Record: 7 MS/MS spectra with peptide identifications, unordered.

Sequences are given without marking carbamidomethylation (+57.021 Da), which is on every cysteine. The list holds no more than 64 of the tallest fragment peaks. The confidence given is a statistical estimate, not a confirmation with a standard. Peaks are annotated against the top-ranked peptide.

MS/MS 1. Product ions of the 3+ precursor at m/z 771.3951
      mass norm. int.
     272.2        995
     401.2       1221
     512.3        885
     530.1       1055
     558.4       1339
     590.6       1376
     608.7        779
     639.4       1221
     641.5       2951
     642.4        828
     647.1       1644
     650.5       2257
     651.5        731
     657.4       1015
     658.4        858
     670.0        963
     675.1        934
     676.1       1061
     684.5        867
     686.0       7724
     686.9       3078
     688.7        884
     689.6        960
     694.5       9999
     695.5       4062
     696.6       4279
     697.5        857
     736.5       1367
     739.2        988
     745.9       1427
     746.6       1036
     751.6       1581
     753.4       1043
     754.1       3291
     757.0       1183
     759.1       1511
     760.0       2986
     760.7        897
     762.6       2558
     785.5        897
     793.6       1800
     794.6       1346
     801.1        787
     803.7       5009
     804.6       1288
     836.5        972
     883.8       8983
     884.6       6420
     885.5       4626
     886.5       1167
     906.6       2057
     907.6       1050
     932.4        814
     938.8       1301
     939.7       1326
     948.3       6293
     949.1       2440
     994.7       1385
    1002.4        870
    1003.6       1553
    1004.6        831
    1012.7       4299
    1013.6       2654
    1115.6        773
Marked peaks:
| m/z | ion |
|---|---|
| 694.5 | y7 |
| 793.6 | y8 +V |
| 906.6 | y9 +L |
| 590.6 | y12(2+) +TTA |
| 647.1 | y13(2+) +I |
| 696.6 | y14(2+) +V |
| 745.9 | y15(2+) +V |
| 803.7 | y16(2+) +D |
| 883.8 | y17(2+) +C |
| 948.3 | y18(2+) +E |
| 1012.7 | y19(2+) +E |
| 760.7 | b13(2+) |
| 272.2 | b2-17 |
| 401.2 | b3-17 |
| 1002.4 | b8-18 |
| 1115.6 | b9-18 |
| 608.7 | b10-18(2+) |
| 751.6 | b13-18(2+) |
| 801.1 | b14-18(2+) |
| 695.5 | y7 M+1 |
| 907.6 | y9 M+1 |
Putative IDs:
#1 QCEECDVVITTALVPGKPAPK [0.99]
Precursor error: +3.6 ppm; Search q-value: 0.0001; Observed mass: 2311.163 Da; Order taken from the database: Q1-C2, T10-A12, P15-K21

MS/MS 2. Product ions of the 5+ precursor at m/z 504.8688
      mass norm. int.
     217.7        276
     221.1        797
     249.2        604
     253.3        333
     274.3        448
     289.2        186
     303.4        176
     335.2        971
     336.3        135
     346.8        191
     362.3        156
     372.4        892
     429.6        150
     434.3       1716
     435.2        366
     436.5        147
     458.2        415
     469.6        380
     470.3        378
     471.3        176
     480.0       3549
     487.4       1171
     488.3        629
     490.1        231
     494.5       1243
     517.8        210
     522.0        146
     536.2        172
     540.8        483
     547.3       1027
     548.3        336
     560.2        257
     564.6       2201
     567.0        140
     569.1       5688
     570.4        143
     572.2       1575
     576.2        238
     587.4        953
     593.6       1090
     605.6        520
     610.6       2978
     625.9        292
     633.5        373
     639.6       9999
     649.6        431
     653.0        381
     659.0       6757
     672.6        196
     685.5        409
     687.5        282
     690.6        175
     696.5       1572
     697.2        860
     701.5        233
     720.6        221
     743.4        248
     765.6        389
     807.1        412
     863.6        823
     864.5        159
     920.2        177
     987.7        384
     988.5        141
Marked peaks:
| m/z | ion |
|---|---|
| 335.2 | y2 +CR |
| 434.3 | y3 +V |
| 217.7 | y3(2+) |
| 547.3 | y4 +L |
| 274.3 | y4(2+) |
| 743.4 | y6 +PV |
| 372.4 | y6(2+) |
| 480.0 | y12(3+) |
| 572.2 | y14(3+) +YI |
| 610.6 | y15(3+) +D |
| 639.6 | y16(3+) +S |
| 249.2 | b2 +TF |
| 362.3 | b3 +L |
| 593.6 | b16(3+) |
| 987.7 | b18(2+) +PV |
| 696.5 | b19(3+) +L |
| 221.1 | a2 |
| 587.4 | b6-18 or b16-18(3+) |
| 435.2 | y3 M+1 |
| 548.3 | y4 M+1 |
Putative IDs:
#1 TFLGSVSDYILHHAHVPVLVCR [0.99]
Precursor error: -1.2 ppm; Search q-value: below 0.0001; Observed mass: 2519.308 Da; Order taken from the database: T1-F2, G4-V6, Y9-I10, L11-V16, P17-V18, C21-R22

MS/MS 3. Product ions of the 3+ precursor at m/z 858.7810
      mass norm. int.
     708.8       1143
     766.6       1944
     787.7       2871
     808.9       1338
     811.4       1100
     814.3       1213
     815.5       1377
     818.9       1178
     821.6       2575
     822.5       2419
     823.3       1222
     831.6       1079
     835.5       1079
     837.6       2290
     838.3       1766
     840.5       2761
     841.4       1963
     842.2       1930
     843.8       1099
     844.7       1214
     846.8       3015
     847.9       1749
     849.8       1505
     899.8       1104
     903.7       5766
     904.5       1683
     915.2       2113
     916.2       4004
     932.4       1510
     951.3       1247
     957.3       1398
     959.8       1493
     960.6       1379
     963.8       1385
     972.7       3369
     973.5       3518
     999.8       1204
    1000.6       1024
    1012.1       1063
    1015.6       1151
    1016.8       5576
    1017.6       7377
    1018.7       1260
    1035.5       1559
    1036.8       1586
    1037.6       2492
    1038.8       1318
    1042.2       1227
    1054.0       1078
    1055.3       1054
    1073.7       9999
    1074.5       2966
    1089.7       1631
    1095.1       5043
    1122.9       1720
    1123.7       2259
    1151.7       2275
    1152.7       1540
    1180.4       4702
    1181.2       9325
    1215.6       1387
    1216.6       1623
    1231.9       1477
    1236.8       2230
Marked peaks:
| m/z | ion |
|---|---|
| 903.7 | y15(2+) |
| 1016.8 | y17(2+) +NL |
| 1073.7 | y18(2+) +I |
| 1180.4 | y20(2+) +DV |
| 932.4 | b8 |
Putative IDs:
#1 LTDVINLYLELMSAHRGEVICK [0.90]
Precursor error: -5.2 ppm; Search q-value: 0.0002; Observed mass: 2573.321 Da; Order taken from the database: L1-T2, D3-V4, N6-L7, L9-K22

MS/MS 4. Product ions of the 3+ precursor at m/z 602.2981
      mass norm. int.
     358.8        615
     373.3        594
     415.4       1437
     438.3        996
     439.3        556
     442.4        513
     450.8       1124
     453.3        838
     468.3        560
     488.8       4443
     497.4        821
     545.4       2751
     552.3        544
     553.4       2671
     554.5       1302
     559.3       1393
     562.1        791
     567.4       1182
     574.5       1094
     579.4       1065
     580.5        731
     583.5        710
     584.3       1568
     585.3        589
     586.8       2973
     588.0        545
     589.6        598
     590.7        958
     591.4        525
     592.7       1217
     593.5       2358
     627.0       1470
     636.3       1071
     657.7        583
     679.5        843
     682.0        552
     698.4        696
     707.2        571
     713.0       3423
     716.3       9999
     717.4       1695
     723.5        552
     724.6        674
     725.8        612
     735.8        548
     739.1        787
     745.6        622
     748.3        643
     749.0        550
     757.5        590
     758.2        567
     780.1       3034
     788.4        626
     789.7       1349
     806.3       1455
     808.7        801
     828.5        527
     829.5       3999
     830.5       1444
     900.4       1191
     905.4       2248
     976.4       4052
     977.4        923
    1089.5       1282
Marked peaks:
| m/z | ion |
|---|---|
| 438.3 | y4 |
| 553.4 | y5 +D |
| 716.3 | y6 +Y |
| 358.8 | y6(2+) |
| 829.5 | y7 +L |
| 415.4 | y7(2+) |
| 900.4 | y8 +A |
| 450.8 | y8(2+) |
| 657.7 | y12(2+) |
| 723.5 | y13(2+) +M |
| 780.1 | y14(2+) +L |
| 806.3 | b7 |
| 905.4 | b8 +V |
| 453.3 | b8(2+) |
| 976.4 | b9 +A |
| 488.8 | b9(2+) |
| 1089.5 | b10 +L |
| 545.4 | b10(2+) |
| 627.0 | b11(2+) +Y |
| 713.0 | b13(2+) +DG |
| 748.3 | b14(2+) +A |
| 788.4 | b7-18 |
| 554.5 | y5 M+1 |
| 717.4 | y6 M+1 |
| 830.5 | y7 M+1 |
| 977.4 | b9 M+1 |
Putative IDs:
#1 VFLMGEEVALYDGAYK [0.99]
Precursor error: -1.6 ppm; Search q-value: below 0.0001; Observed mass: 1803.872 Da; Order taken from the database: V1-F2, G5-E7, Y15-K16

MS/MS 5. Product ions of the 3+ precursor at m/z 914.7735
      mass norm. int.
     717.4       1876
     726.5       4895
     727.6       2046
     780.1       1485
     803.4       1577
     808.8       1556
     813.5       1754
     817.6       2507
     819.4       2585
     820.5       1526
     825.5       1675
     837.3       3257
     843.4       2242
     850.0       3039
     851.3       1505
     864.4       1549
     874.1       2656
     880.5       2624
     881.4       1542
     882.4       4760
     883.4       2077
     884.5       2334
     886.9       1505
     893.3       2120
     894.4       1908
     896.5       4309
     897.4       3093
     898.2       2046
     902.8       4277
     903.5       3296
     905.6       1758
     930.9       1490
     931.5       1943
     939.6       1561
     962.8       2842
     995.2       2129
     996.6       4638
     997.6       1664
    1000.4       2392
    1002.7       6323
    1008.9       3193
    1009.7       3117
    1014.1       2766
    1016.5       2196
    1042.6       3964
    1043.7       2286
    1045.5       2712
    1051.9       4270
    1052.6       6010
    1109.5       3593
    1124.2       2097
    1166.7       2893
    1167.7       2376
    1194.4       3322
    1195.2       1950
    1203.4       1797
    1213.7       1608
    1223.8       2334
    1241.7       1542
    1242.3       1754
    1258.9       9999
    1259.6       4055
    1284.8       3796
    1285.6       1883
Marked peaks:
| m/z | ion |
|---|---|
| 825.5 | y7 |
| 882.4 | y8 +G |
| 1109.5 | y10 +NL |
| 1166.7 | y11 +G |
| 962.8 | y18(2+) |
| 819.4 | b7 |
| 817.6 | b15(2+) |
| 930.9 | b17(2+) +NL |
| 1124.2 | b21(2+) |
| 1203.4 | b23(2+) +SA |
| 1284.8 | b24(2+) +Y |
| 864.4 | y8-18 |
| 820.5 | b7 M+1 |
| 883.4 | y8 M+1 |
Putative IDs:
#1 YALQDDLPSTEEITGNLGTDISAYR [0.90]
Precursor error: -1.6 ppm; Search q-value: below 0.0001; Observed mass: 2741.299 Da; Order taken from the database: Y1-L7, P8-T14, N16-L17, T19-I21, S22-A23

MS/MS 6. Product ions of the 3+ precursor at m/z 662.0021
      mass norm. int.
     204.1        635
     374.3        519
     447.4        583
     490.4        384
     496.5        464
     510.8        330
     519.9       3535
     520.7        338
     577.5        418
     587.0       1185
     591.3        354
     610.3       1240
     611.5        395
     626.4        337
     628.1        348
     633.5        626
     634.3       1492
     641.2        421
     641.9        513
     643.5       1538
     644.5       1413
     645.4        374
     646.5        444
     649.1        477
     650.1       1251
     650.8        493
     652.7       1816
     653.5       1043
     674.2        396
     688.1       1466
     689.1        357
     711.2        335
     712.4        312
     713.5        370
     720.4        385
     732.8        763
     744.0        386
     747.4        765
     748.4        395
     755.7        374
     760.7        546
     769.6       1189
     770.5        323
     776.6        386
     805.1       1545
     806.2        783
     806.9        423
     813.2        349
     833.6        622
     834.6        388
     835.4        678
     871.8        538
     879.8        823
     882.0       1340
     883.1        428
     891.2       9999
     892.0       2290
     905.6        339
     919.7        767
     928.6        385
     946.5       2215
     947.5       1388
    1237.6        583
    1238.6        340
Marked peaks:
| m/z | ion |
|---|---|
| 204.1 | y2 +GK |
| 447.4 | y5 +AGD |
| 610.3 | y6 +Y |
| 747.4 | y7 +H |
| 374.3 | y7(2+) |
| 519.9 | y10(2+) +SGF |
| 577.5 | y11(2+) +D |
| 496.5 | b4 |
| 643.5 | b5 +F |
| 946.5 | b8 +STD |
| 688.1 | b12(2+) |
| 769.6 | b13(2+) +Y |
| 805.1 | b14(2+) +A |
| 833.6 | b15(2+) +G |
| 891.2 | b16(2+) +D |
| 919.7 | b17(2+) +G |
| 713.5 | b6-17 |
| 928.6 | b8-18 |
| 882.0 | b16-18(2+) |
| 611.5 | y6 M+1 |
| 748.4 | y7 M+1 |
| 947.5 | b8 M+1 |
Putative IDs:
#1 RLLLFSTDSGFHYAGDGK [0.99]
Precursor error: -0.3 ppm; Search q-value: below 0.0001; Observed mass: 1982.984 Da; Order taken from the database: R1-L4, S6-T7, S9-F11

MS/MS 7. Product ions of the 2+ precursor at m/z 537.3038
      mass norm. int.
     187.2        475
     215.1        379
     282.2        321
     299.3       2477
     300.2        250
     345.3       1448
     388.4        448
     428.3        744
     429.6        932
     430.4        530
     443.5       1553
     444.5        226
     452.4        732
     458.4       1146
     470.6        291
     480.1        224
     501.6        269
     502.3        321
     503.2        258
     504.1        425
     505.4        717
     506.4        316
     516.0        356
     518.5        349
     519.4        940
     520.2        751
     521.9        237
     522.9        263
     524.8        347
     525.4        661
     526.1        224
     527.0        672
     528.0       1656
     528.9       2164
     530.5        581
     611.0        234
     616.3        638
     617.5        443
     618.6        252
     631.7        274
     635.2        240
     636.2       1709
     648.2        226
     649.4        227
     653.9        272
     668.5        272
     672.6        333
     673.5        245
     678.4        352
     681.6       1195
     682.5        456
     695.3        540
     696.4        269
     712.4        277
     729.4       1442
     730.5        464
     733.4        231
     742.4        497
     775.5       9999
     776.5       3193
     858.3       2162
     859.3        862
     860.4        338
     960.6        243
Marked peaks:
| m/z | ion |
|---|---|
| 345.3 | y3 +PTK |
| 458.4 | y4 +I |
| 678.4 | y6 +GY |
| 775.5 | y7 +P |
| 960.6 | y9 +GQ |
| 299.3 | b3 +IGQ |
| 616.3 | b6 +PGY |
| 729.4 | b7 +I |
| 443.5 | y8-18(2+) |
| 282.2 | b3-17 |
| 712.4 | b7-17 |
| 730.5 | b7 M+1 |
| 776.5 | y7 M+1 |
Putative IDs:
#1 IGQPGYIPTK [0.99]
Precursor error: +1.3 ppm; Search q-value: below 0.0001; Observed mass: 1072.593 Da; Order taken from the database: G2-Q3, G5-Y6, P8-K10

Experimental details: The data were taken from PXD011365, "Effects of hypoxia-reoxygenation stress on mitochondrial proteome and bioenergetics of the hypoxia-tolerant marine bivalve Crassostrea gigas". Species of origin: Magallana gigas. Protein digestion was performed with trypsin. Low-resolution MS/MS; allow 0.5 m/z on fragment masses.